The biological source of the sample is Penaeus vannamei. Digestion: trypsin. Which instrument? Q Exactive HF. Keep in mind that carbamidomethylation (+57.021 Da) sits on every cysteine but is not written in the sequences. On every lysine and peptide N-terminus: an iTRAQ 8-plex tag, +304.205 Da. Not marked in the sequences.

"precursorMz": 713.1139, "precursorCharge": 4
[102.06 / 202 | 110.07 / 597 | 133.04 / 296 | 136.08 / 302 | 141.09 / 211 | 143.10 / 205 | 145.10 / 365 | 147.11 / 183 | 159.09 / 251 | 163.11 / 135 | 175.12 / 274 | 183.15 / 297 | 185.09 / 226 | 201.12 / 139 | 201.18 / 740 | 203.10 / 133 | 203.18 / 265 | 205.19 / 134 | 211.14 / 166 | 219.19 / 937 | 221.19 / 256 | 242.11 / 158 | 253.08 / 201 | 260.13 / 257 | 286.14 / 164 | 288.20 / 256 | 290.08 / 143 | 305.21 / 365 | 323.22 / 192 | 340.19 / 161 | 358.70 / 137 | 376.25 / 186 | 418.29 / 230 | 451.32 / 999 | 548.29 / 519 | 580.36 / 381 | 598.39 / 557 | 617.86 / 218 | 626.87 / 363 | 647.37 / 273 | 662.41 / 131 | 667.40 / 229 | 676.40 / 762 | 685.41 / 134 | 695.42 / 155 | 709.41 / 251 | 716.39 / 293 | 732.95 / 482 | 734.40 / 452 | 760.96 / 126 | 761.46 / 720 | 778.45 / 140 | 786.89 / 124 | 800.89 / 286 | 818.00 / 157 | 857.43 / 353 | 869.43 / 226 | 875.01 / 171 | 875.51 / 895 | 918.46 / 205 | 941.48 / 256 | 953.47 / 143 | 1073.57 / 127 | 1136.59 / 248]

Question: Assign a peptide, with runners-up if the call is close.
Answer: AGDVSPIEVMCHLPAVCEEK (99%)

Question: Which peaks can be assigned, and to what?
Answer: [(451.32, "y1"), (580.36, "y2"), (709.41, "y3"), (869.43, "y4"), (1136.59, "y7"), (953.47, "y13²⁺"), (376.25, "b1"), (548.29, "b3"), (647.37, "b4"), (734.40, "b5"), (1073.57, "b8"), (800.89, "b12²⁺"), (857.43, "b13²⁺"), (941.48, "b15²⁺"), (716.39, "b5-H2O"), (340.19, "int PIE"), (102.06, "imm E"), (110.07, "imm H"), (133.04, "imm C(cam)")]

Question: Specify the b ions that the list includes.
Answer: b1, b3, b4, b5, b8, b12, b13 and b15.

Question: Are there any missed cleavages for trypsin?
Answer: None.

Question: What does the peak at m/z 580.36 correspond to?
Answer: m/z 580.36: y2, the last 2 residues (EK), charge 1+.